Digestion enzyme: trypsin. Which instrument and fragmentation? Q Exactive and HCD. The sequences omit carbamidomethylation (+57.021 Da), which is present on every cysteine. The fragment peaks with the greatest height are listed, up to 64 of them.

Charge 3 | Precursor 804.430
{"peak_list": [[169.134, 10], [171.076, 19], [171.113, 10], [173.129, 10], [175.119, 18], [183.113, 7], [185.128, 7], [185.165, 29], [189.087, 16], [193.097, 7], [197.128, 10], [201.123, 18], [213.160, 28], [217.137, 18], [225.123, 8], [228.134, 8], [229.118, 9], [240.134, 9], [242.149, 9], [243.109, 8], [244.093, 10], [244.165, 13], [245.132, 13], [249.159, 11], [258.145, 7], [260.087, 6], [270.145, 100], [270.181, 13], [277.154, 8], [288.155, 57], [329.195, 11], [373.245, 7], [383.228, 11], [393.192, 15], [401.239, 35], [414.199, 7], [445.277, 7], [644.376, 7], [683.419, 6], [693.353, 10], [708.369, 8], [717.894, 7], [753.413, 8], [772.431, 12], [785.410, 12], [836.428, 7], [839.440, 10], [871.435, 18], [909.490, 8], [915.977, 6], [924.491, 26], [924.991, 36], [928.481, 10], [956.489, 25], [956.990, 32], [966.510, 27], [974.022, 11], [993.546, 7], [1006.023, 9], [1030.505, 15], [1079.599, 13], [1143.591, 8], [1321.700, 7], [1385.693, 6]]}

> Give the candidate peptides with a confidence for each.
STVLVGLGDALNQLGHQTTIAM[+15.9949]R
Assignment confidence: 0.99
Also possible: none found

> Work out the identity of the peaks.
171.076	b2-H2O+
171.113	internal GL
173.129	internal TV-CO
175.119	y1+
183.113	internal TV-H2O
185.128	internal AL
185.165	internal VL-CO
189.087	b2+
201.123	internal TV
213.160	internal VL
228.134	internal LN
242.149	internal QL
243.109	internal NQ
244.093	internal GDA
270.145	b3-H2O+
270.181	internal LVG
288.155	b3+
329.195	y3-CH4SO+
373.245	a4+
383.228	b4-H2O+
393.192	y3+
401.239	b4+
414.199	internal DALN
644.376	y6-CH4SO+
693.353	y12++
708.369	y6+
753.413	y14-CH4SO++
772.431	y7-CH4SO+
785.410	y14++
836.428	y7+
839.440	y16-CH4SO++
871.435	y16++
909.490	y8-CH4SO+
924.491	y18-CH4SO++
924.991	y18-CH4SO++ isotope
956.489	y18++
956.990	y18++ isotope
966.510	y9-CH4SO+
974.022	y19-CH4SO++
1006.023	y19++
1030.505	y9+
1079.599	y10-CH4SO+
1143.591	y10+
1321.700	y12-CH4SO+
1385.693	y12+